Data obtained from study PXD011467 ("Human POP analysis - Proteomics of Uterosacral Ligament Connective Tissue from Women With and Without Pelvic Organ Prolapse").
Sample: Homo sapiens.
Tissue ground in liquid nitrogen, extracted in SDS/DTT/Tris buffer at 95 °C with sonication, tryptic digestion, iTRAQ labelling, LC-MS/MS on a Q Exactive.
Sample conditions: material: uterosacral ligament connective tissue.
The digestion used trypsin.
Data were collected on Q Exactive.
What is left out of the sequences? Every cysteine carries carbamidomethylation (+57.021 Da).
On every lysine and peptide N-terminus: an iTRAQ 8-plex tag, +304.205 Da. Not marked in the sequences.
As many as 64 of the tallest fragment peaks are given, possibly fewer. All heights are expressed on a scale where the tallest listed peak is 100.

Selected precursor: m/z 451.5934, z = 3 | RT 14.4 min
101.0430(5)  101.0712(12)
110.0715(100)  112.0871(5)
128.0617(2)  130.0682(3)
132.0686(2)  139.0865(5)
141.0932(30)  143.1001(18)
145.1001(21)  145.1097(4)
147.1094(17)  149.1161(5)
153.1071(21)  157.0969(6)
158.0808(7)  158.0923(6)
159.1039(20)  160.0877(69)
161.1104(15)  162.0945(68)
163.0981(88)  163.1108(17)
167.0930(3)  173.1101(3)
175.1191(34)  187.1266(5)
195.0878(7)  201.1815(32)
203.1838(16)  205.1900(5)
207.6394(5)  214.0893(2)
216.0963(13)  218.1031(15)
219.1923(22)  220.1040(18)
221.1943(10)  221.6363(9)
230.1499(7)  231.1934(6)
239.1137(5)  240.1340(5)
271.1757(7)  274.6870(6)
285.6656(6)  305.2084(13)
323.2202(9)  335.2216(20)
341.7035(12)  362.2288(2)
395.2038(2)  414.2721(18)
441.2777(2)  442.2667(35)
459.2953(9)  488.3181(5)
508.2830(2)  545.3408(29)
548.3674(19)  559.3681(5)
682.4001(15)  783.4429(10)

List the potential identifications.
1) HQTHGSLLR, probability 99%

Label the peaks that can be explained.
[(110.0715, "imm H"), (442.2667, "b1+"), (175.1191, "y1+"), (545.3408, "y5+"), (414.2721, "a1+"), (682.4001, "y6+"), (341.7035, "y6++"), (101.0712, "imm Q"), (783.4429, "y7+"), (221.6363, "b1++"), (271.1757, "y2-NH3+"), (285.6656, "b2++"), (158.0923, "y1-NH3+"), (488.3181, "y4+"), (112.0871, "imm R-NH3"), (395.2038, "internal HGSL")]

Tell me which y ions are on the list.
y1, y4, y5, y6 and y7.

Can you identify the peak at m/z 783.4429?
m/z 783.4429 is due to y7+, that is, the last 7 residues (THGSLLR), charge 1+.

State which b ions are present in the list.
b1 and b2.

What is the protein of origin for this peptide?
Basement membrane-specific heparan sulfate proteoglycan core protein (HSPG2, P98160), residues 2196 to 2204.